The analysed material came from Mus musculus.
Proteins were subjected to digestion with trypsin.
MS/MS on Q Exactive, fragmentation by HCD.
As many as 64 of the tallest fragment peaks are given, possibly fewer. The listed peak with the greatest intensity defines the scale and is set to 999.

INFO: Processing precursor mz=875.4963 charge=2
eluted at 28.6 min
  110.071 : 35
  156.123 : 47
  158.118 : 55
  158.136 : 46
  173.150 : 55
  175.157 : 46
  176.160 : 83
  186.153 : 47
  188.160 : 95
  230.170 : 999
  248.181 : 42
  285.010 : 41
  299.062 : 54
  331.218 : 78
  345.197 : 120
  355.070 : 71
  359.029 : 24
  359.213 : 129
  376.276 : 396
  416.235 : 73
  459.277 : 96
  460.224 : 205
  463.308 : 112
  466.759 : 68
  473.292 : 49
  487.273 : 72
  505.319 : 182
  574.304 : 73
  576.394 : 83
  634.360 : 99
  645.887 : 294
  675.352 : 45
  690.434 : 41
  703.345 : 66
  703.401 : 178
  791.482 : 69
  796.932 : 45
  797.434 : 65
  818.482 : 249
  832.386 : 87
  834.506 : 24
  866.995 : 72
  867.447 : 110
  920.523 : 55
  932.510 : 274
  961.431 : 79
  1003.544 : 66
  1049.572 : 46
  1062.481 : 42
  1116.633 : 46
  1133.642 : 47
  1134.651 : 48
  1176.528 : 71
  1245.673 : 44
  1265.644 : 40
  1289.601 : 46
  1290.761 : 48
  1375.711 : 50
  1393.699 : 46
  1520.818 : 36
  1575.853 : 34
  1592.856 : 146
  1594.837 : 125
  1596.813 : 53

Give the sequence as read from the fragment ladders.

For precursor m/z 875.4963 and charge 2+: neutral mass 1748.978 Da.

y ladder from the C-terminus, baseline water + proton = 19.018:
y1 376.276: +357.258 = K(+229.16)
y2 505.319: +129.043 = E
y3 634.360: +129.041 = E
y5 818.482: +184.122 = a gap that fits A + L/I (order open)
y7 1290.761: +472.279 = a gap that fits D + K(+229.16) (order open)
What is left from the last y ion to MH+: 459.22 = a mass that would fit D + D, after taking off the terminal +229.16

b ions: N-terminus first, starting mass one proton (1.007):
b1 345.197: +344.190 = D with the terminal +229.16
b2 460.224: +115.027 = D
b4 932.510: +472.286 = a gap that fits D + K(+229.16) (order open)
b5 1003.544: +71.034 = A
b6 1116.633: +113.089 = L/I
b7 1245.673: +129.040 = E
From the final b ion to the whole peptide (MH+ minus water): 486.30 = a gap that fits E + K(+229.16) (order open)

Putting the steps together: [TMT6plex]-DD(472.286 Da)ALEEK[TMT6plex]. This is not a full sequence. L stands for leucine or isoleucine, which have the same mass.

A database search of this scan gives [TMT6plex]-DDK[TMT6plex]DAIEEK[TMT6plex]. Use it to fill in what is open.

472.286: K[TMT6plex]D, 472.285 by calculation
The whole peptide comes to 1748.976 Da, against 1748.978 measured.

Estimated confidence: firm, 99%
Peak labels: 376.28 [y1 +K[TMT6plex]], 505.32 [y2 +E], 634.36 [y3 +E], 818.48 [y5 +AI], 1290.76 [y7 +K[TMT6plex]D], 645.89 [y7++], 703.40 [y8++ +D], 345.20 [b1 +[TMT6plex]-D], 460.22 [b2 +D], 932.51 [b4 +K[TMT6plex]D], 466.76 [b4++], 1003.54 [b5 +A], 1116.63 [b6 +I], 1245.67 [b7 +E], 230.17 [cleaved tag]
Probably co-isolated: [TMT6plex]-EGASEEETNLSK[TMT6plex] [z=2] - 416.24 [b2], 463.31 [y2], 487.27 [b3], 574.30 [b4], 576.39 [y3], 690.43 [y4], 703.35 [b5], 791.48 [y5], 832.39 [b6], 920.52 [y6], 961.43 [b7], 1049.57 [y7], 1062.48 [b8], 1176.53 [b9], 1265.64 [y9], 1289.60 [b10], 1393.70 [y11]